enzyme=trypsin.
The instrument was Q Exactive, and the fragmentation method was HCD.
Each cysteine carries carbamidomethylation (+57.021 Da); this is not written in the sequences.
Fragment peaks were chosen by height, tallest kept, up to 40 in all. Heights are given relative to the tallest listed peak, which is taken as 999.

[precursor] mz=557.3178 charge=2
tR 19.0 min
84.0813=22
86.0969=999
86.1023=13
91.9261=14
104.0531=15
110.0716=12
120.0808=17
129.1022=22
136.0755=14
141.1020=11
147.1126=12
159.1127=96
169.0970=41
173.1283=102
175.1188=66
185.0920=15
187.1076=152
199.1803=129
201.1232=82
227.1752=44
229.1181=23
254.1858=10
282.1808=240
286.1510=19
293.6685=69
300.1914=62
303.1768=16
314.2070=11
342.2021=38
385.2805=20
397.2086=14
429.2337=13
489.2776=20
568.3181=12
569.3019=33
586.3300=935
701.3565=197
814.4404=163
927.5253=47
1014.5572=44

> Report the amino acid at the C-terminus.
It is arginine (R).

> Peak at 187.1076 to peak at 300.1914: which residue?
The peaks are 113.0838 apart, matching leucine or isoleucine (L/I) with residue mass 113.0841.

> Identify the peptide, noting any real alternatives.
VSIIDPSVQR
Certainty: confident

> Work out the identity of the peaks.
- Imm-L/I, 86.0969
- y5, 586.3300
- b3-H2O, 282.1808
- y6, 701.3565
- y7, 814.4404
- b2, 187.1076
- int II-CO, 199.1803
- int SI-CO, 173.1283
- a2, 159.1127
- int SI, 201.1232
- y5(2+), 293.6685
- y1, 175.1188
- b3, 300.1914
- y8, 927.5253
- int II, 227.1752
- y9, 1014.5572
- b2-H2O, 169.0970
- int IID, 342.2021
- y5-NH3, 569.3019
- int ID, 229.1181
- y4, 489.2776
- y2-NH3, 286.1510
- y2, 303.1768
- int PS, 185.0920
- int SIID, 429.2337
- y5-H2O, 568.3181
- int SII, 314.2070

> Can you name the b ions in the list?
b2 and b3.

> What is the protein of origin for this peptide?
NADH-dependent butanol dehydrogenase a (Bdh i) (COPRO5265_1098, B5Y9G2, Coprothermobacter proteolyticus), residues 172 to 181.